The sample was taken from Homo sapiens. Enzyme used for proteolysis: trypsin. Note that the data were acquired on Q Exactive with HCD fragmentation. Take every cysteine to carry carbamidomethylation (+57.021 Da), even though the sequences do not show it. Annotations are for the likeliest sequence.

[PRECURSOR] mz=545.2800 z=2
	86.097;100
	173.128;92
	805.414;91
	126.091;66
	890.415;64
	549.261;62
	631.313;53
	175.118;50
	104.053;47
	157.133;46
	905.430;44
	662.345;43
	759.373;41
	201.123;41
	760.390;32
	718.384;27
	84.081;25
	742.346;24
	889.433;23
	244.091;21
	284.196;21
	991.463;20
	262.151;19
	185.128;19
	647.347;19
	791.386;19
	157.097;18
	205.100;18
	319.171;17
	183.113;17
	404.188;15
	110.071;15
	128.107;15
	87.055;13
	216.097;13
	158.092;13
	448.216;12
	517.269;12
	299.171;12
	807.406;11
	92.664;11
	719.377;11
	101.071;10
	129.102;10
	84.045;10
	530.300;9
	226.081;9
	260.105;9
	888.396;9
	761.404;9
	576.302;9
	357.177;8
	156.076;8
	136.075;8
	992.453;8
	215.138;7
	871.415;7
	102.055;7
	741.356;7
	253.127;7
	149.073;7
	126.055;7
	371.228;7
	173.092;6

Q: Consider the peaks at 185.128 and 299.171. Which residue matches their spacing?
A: The residue mass of asparagine (N) is 114.043, which matches the gap of 114.043.

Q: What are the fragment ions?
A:
* 84.05 = imm(E-H2O)
* 86.10 = imm(L/I)
* 87.06 = imm(N)
* 102.06 = imm(E)
* 157.13 = a2+
* 158.09 = y1-NH3+
* 175.12 = y1+
* 185.13 = b2+
* 299.17 = b3+
* 319.17 = y3+
* 357.18 = int LNE
* 448.22 = y4+
* 549.26 = y5+
* 662.35 = y6+
* 791.39 = y7+
* 888.40 = y8-NH3+
* 905.43 = y8+

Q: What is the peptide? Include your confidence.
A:
* ALNEITESGR (confidence 0.99)
Likely interfering peptide: VTMQNLNDR [z=2] - b2+ 201.12, y3+ 404.19, y4+ 517.27, y5+ 631.31, y6+ 759.37, y7+ 890.42, y8+ 991.46